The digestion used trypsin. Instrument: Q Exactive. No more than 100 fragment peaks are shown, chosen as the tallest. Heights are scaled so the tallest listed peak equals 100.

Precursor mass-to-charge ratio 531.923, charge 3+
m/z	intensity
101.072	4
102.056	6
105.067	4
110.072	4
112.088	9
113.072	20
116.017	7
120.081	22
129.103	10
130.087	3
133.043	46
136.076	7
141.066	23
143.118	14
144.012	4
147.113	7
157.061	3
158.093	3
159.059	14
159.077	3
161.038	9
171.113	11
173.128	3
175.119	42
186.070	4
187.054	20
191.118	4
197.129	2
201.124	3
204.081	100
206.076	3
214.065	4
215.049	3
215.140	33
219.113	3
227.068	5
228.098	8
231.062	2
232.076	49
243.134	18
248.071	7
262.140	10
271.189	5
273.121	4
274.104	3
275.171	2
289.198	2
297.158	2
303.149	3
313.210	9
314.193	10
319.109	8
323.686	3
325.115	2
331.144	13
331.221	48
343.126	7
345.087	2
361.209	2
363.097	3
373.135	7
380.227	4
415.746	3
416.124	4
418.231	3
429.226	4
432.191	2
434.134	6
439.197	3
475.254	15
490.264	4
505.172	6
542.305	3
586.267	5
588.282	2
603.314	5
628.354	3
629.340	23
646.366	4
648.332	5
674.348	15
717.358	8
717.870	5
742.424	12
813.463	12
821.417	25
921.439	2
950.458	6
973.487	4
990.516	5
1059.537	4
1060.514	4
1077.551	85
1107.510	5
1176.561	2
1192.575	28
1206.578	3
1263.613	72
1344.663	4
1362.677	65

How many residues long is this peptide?
14 residues long.

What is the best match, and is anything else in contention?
{"C[Carbamidomethyl]AVADSC[Carbamidomethyl]AISLDRR": "firm"}

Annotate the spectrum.
204.081 [a2+]; 1077.551 [y9+]; 1263.613 [y11+]; 1362.677 [y12+]; 232.076 [b2+]; 331.221 [y2+]; 133.043 [a1+]; 175.119 [y1+]; 1192.575 [y10+]; 629.340 [y5-NH3+]; 143.118 [internal AV-CO]; 331.144 [b3+]; 742.424 [y6-NH3+]; 813.463 [y7-NH3+]; 171.113 [internal AV]; 314.193 [y2-NH3+]; 112.088 [imm(R-NH3)]; 313.210 [y2-H2O+]; 319.109 [internal SC[Carbamidomethyl]A]; 717.358 [y13++]; 248.071 [internal SC[Carbamidomethyl]]; 434.134 [internal ADSC[Carbamidomethyl]]; 990.516 [y8+]; 1060.514 [y9-NH3+]; 1344.663 [y12-H2O+]; 214.065 [b2-H2O+]; 1059.537 [y9-H2O+]; 429.226 [y3-NH3+]; 646.366 [y5+]; 380.227 [y6++]; 973.487 [y8-NH3+]; 363.097 [internal DSC[Carbamidomethyl]]; 415.746 [y7++]; 542.305 [y4-NH3+]; 628.354 [y5-H2O+]; 201.124 [internal IS]; 303.149 [a3+]; 158.093 [y1-NH3+]; 274.104 [internal ADS]; 323.686 [y5++]; 173.128 [internal IS-CO]; 345.087 [internal DSC[Carbamidomethyl]-H2O]; 432.191 [internal SC[Carbamidomethyl]AI]; 588.282 [y10-NH3++]
Apparently also in the isolation window: IEFAQGGVDK, charge 2, m/z 532.28; its peaks: 147.113 [y1+]; 243.134 [b2+]; 262.140 [y2+]; 361.209 [y3+]; 418.231 [y4+]; 475.254 [y5+]; 603.314 [y6+]; 674.348 [y7+]; 821.417 [y8+]; 950.458 [y9+]